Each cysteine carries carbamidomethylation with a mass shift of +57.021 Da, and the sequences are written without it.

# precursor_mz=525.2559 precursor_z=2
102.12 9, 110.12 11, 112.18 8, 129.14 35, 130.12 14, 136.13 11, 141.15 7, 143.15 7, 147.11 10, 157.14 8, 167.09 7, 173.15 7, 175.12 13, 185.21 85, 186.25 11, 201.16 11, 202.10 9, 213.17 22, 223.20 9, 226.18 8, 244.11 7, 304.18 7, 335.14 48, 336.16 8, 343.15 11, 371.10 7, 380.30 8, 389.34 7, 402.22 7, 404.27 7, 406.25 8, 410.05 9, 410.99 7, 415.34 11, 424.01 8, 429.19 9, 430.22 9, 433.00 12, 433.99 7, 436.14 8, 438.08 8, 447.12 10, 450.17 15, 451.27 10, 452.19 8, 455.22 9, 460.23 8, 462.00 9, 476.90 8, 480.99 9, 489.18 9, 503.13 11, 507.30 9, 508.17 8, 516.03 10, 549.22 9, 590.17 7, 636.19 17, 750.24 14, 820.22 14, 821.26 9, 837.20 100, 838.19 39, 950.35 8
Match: VISNSVDCR (confident, 99%)
Chemical formula: C41H72N14O16S
Precursor mass error: +0.1 ppm
Matched intensity: 43%
Order taken from the database: none
Assignments:
ion	m/z
y1-H2O	157.14
y1	175.12
a2	185.21
b2	213.17
y2	335.14
y3	450.17
y4	549.22
y5	636.19
y6	750.24
y7	837.20
y7 M+1	838.19
y8	950.35

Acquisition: Organism: Plasmodium berghei anka. Experimental condition: strain: ANKA; extract: anti-HA co-immunoprecipitation. Fragment tolerance: 0.5 m/z.